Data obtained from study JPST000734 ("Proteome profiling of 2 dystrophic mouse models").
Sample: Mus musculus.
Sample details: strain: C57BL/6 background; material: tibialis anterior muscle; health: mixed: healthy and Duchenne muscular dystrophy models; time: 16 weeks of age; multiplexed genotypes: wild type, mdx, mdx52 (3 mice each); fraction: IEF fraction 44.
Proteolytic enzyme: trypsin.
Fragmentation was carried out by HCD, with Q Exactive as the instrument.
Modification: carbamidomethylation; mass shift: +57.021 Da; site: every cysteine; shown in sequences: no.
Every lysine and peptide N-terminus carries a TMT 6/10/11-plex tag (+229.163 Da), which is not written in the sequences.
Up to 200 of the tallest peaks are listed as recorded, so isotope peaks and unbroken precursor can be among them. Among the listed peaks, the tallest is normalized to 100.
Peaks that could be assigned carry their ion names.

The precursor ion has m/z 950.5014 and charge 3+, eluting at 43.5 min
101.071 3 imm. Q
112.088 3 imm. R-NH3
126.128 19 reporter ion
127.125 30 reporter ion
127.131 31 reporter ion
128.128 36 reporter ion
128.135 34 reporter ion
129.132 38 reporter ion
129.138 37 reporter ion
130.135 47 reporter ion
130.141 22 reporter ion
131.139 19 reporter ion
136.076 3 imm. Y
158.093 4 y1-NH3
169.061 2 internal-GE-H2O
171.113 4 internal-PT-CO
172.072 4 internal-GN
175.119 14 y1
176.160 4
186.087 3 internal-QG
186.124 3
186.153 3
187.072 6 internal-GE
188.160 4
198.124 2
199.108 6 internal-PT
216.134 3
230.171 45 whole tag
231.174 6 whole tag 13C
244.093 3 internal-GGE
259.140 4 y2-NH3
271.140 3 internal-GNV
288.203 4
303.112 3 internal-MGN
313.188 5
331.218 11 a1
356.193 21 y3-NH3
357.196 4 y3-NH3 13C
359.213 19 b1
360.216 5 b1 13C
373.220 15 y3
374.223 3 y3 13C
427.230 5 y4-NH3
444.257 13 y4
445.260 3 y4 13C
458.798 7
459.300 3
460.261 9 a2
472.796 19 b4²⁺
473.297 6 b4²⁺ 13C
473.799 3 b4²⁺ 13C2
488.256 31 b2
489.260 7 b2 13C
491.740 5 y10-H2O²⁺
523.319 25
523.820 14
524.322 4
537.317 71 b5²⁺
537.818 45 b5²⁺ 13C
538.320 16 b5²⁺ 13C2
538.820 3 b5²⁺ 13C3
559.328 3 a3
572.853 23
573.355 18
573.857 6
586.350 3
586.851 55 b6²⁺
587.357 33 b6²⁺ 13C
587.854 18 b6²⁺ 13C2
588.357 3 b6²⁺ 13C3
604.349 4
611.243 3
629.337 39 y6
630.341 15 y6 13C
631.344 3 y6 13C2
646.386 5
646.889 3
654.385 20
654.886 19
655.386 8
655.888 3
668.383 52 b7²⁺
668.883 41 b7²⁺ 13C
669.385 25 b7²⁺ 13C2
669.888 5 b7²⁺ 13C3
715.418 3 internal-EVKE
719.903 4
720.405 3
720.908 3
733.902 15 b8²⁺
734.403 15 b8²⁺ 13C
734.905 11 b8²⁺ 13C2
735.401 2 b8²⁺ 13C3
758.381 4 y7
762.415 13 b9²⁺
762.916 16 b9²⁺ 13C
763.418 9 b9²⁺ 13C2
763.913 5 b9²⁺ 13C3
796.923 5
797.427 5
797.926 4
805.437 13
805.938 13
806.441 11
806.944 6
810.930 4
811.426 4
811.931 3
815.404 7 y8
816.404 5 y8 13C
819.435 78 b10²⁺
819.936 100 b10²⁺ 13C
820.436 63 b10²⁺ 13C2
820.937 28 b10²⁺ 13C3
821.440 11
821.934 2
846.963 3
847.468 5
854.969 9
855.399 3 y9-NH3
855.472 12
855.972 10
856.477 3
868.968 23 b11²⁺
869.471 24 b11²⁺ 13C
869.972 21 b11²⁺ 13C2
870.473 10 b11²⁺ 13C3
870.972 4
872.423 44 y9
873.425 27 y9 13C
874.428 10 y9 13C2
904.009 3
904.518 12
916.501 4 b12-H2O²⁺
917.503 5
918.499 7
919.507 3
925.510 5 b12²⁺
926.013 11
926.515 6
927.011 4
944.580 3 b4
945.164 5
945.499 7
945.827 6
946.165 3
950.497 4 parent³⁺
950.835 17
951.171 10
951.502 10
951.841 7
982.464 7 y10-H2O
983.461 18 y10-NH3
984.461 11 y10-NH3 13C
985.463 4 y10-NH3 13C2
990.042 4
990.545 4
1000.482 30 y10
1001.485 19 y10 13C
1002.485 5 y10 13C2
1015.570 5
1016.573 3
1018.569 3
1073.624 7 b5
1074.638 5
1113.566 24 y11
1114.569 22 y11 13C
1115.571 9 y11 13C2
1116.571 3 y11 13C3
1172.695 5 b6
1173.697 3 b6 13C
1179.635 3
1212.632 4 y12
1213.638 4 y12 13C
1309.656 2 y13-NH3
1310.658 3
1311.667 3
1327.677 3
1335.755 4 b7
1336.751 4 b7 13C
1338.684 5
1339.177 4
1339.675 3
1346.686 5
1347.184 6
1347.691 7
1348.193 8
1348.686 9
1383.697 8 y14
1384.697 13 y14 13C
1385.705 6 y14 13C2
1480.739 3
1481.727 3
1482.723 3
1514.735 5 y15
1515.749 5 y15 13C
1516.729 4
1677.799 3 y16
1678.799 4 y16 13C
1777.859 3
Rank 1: EEVKEVYMGNVIQGGEGQAPTR
Posterior probability: 99%
Mods: only the fixed ones
Formula: C117[13C]8H203N31[15N]2O40S
Precursor error: +1.0 ppm
Matched intensity: 77%
Protein: Acetyl-CoA acetyltransferase, mitochondrial (Acat1, Q8QZT1)
Location: 81-102
Organism: Mus musculus
Precursor neutral mass: 2848.482 Da